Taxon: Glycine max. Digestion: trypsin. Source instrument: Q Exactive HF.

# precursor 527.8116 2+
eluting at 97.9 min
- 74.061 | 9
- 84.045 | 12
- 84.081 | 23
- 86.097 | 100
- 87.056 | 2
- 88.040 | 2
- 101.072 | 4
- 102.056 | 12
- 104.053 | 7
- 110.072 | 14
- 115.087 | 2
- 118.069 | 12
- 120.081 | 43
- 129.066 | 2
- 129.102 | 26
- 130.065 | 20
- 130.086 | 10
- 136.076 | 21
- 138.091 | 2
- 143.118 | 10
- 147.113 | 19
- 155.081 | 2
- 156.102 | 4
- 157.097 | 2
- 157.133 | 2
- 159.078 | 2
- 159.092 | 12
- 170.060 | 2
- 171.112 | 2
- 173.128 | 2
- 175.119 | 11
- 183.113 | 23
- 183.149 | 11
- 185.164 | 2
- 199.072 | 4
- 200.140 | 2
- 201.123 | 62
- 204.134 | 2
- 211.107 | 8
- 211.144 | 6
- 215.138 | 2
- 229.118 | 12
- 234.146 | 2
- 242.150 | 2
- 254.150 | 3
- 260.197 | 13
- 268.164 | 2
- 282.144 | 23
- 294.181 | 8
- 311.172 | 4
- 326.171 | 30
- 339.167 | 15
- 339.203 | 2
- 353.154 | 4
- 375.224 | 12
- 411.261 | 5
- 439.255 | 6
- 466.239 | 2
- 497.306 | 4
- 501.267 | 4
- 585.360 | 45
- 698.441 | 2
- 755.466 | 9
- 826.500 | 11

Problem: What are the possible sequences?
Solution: EVAGLPIDLK (very high, 99%)

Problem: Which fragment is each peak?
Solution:
ion	m/z
y1	147.113
y2	260.197
y3	375.224
y5	585.360
y6	698.441
y7	755.466
y8	826.500
b2	229.118
y1-H2O	129.102
y1-NH3	130.086
b2-H2O	211.107
b3-H2O	282.144
b4-H2O	339.167
a1	102.056
a2	201.123
int(AG-CO)	101.072
int(AG)	129.066
int(VA-CO)	143.118
int(VA)	171.112
int(LP-CO)	183.149
int(LP)	211.144
int(AGL)	242.150
int(GLP)	268.164
int(PID)	326.171
int(AGLP)	339.203
int(LPID)	439.255
imm(E-H2O)	84.045
imm(K-NH3)	84.081
imm(L/I)	86.097
imm(D)	88.040

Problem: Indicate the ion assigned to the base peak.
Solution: For m/z 86.097, the assignment is imm(L/I): the immonium ion of leucine or isoleucine.

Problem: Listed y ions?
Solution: y1, y2, y3, y5, y6, y7 and y8.